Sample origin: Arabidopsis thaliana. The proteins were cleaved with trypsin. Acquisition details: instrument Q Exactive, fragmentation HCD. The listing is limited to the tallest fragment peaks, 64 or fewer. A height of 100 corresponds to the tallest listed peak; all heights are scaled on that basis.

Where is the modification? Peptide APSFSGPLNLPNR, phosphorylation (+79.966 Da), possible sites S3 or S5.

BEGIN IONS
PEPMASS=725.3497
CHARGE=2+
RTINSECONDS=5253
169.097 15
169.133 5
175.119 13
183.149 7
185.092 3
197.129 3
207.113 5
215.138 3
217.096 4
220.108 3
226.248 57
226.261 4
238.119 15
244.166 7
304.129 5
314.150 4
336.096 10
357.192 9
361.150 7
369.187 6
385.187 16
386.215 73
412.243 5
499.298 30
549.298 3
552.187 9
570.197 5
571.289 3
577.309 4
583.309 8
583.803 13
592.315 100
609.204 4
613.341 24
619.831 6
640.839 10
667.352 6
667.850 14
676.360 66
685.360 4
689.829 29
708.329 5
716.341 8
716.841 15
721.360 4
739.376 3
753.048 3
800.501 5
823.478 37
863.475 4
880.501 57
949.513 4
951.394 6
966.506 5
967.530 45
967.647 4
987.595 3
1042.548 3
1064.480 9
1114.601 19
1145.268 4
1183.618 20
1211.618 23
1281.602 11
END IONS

Modified at S3: APS[Phospho]FSGPLNLPNR. Judged by b3 at 336.096, y9 at 967.530 and y10 at 1114.601, the fit is to S3 and not to S5.

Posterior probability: 99%
Annotated peaks: {"y1": 175.119, "y3": 386.215, "y4": 499.298, "y5": 613.341, "y7": 823.478, "y7++": 412.243, "y8": 880.501, "y9": 967.530, "y10": 1114.601, "y11": 1281.602, "y12++": 689.829, "b2": 169.097, "b3": 336.096, "b5": 570.197, "b9": 951.394, "b10": 1064.480, "y3-NH3": 369.187, "y8-NH3": 863.475, "y9-H2O": 949.513, "y11-H3PO4": 1183.618, "y11-H3PO4++": 592.315, "y12-H3PO4++": 640.839, "b3-H3PO4": 238.119, "b4-H3PO4": 385.187, "b5-H2O": 552.187, "b6-H2O": 609.204, "b8-H3PO4": 739.376, "b10-H3PO4": 966.506, "parent-H3PO4++": 676.360, "parent-H2O++": 716.341, "parent-NH3++": 716.841}